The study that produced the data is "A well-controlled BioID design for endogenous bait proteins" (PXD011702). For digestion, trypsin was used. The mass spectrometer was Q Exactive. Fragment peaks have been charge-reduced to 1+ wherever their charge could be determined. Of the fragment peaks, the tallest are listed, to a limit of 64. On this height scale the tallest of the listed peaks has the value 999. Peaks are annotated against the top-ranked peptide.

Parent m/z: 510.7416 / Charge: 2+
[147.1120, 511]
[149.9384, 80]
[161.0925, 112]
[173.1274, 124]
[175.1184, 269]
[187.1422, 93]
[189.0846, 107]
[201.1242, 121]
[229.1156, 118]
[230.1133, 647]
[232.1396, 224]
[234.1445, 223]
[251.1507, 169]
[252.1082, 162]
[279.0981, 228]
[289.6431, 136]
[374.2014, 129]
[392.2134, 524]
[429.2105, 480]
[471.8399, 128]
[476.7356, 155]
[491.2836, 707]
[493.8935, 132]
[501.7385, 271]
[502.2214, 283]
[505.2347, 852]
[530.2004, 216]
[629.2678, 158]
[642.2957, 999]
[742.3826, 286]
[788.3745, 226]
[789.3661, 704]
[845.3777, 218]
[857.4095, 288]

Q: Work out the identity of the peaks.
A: 147.1120 [y1]; 234.1445 [y2]; 392.2134 [y4]; 491.2836 [y5]; 742.3826 [y7]; 857.4095 [y8]; 429.2105 [y8^2]; 279.0981 [b2]; 530.2004 [b4]; 629.2678 [b5]; 374.2014 [y4-18]; 501.7385 [p-18^2]; 502.2214 [p-17^2]; 252.1082 [internal NH]

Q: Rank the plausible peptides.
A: YDNHVGTSK 99%

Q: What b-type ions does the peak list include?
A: b2, b4 and b5.

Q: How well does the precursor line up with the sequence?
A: m/z calculated: 510.7409. Resulting error: +1.4 ppm.